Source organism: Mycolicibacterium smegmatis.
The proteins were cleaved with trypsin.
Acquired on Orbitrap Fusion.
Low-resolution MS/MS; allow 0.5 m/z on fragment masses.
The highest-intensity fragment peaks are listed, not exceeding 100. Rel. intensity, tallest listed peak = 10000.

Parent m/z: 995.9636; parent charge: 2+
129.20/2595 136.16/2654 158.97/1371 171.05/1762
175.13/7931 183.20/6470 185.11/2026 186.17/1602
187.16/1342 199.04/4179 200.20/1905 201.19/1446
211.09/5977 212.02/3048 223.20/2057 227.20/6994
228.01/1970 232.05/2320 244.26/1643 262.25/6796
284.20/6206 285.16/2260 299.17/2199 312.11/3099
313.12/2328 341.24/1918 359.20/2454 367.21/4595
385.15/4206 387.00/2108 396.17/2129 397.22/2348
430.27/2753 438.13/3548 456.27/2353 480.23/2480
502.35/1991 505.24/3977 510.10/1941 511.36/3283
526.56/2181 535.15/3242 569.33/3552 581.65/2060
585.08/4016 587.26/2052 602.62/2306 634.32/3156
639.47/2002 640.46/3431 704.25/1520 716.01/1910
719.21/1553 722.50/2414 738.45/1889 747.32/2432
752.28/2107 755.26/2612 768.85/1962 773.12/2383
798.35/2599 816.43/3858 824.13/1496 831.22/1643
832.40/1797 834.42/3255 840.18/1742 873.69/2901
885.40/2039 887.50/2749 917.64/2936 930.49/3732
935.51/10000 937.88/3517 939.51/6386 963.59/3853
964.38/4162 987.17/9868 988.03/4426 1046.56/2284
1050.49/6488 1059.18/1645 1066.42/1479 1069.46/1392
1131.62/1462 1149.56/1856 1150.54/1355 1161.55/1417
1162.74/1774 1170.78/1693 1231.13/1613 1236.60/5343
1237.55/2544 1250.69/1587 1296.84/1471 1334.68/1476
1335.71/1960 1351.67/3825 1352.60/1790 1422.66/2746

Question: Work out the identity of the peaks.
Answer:
y1 +R: 175.13
y2 +S: 262.25
y4 +NE: 505.24
y5 +E: 634.32
y6 +L: 747.32
y7 +S: 834.42
y8 +T: 935.51
y9 +D: 1050.49
y10 +V: 1149.56
y11 +S: 1236.60
y12 +D: 1351.67
y13 +A: 1422.66
y18^2+: 939.51
b2 +LP: 211.09
b4 +EG: 397.22
b6 +TA: 569.33
b7 +A: 640.46
b8 +D: 755.26
b5-H2O: 480.23
a2: 183.20
a3: 312.11
p-H2O^2+: 987.17
y10 M+1: 1150.54
y11 M+1: 1237.55
y12 M+1: 1352.60

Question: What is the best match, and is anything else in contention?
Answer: {"LPEGTAADSVDTSLENESR": "very high"}

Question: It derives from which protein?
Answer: NAD-specific glutamate dehydrogenase (gdh, A0R1C2), residues 433 to 451.

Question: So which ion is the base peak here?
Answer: m/z 935.51 is assigned as y8, that is, the last 8 residues (TSLENESR), charge 1+.

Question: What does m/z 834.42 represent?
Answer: That peak, m/z 834.42, is y7: the last 7 residues (SLENESR), charge 1+.